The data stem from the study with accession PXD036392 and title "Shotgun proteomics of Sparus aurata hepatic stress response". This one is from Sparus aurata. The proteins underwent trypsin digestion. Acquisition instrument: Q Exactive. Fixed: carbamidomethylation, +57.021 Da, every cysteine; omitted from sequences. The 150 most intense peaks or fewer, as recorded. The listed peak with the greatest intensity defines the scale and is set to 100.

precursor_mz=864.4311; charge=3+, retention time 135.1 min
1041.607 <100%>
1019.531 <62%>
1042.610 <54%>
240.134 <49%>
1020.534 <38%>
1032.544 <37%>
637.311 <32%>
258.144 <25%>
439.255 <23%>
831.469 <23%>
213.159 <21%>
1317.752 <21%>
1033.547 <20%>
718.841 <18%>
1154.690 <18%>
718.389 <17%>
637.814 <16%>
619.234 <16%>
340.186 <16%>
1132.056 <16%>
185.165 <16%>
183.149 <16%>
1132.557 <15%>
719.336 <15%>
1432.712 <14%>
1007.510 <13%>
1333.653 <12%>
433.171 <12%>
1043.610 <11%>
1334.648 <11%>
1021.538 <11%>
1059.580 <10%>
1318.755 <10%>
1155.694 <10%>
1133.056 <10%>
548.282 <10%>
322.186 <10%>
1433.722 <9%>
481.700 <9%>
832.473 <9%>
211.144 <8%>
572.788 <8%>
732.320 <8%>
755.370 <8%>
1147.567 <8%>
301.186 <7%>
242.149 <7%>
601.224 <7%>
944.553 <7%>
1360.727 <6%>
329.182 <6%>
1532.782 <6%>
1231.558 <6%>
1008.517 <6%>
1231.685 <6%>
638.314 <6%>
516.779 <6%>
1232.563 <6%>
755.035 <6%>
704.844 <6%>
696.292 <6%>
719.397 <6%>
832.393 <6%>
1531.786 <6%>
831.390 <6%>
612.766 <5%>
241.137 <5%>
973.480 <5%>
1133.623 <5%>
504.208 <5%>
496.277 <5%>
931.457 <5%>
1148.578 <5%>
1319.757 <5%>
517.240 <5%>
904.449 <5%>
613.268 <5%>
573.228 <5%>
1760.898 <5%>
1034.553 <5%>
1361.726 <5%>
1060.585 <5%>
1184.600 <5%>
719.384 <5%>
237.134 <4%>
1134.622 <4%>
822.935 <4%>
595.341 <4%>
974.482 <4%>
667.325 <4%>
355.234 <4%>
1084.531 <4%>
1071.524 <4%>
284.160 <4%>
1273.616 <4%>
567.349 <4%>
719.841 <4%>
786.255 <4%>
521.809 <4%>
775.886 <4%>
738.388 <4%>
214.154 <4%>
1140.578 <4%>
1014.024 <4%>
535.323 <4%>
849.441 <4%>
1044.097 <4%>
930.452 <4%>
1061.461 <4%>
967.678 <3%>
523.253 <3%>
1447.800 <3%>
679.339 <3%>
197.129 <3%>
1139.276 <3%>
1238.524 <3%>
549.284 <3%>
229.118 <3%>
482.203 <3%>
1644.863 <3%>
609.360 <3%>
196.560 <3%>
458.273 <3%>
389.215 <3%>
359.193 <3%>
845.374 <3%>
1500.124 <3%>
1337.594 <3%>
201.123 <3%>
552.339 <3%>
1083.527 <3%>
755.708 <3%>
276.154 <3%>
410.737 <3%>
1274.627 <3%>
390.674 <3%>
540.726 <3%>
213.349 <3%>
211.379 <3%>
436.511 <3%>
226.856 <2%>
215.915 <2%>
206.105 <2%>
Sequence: GSLAPGYDADLVVWDPDREFQIK (confidence 99%)
Elemental formula: C118H175N29O37 | Precursor error: +0.4 ppm | Protein: allantoinase (zgc:103559, A0A671VRV0) | Residues whose order the peaks leave open: G1-L3, G6-Y7, D8-A9, P16-D17, R18-E19, F20-K23
Annotation:
240.13: b3-H2O
241.14: b3-H2O iso1
258.14: b3
301.19: a4
329.18: b4
389.22: FQI internal
410.74: y6²⁺
433.17: PGYD internal
504.21: PGYDA internal
516.78: y8²⁺
535.32: y4
619.23: PGYDAD internal
667.33: y10²⁺
822.94: y13²⁺
832.39: b9
973.48: y16²⁺
1032.54: y8
1033.55: y8 iso1
1034.55: y8 iso2
1083.53: y18²⁺
1132.06: y19²⁺
1132.56: y19²⁺ iso1
1133.06: y19²⁺ iso2
1147.57: y9
1148.58: y9 iso1
1333.65: y10
1334.65: y10 iso1
1432.71: y11
1433.72: y11 iso1
1531.79: y12
1532.78: y12 iso1
1644.86: y13
Likely interfering peptide: VIVHDDTLNHEYLPILGLPEFR/3 at m/z 864.13, with b2 213.16, y2 322.19, y4 548.28, b6 679.34, y6 718.39, y7 831.47, y8 944.55, b9 1007.51, y9 1041.61, y10 1154.69, b11 1273.62, y11 1317.75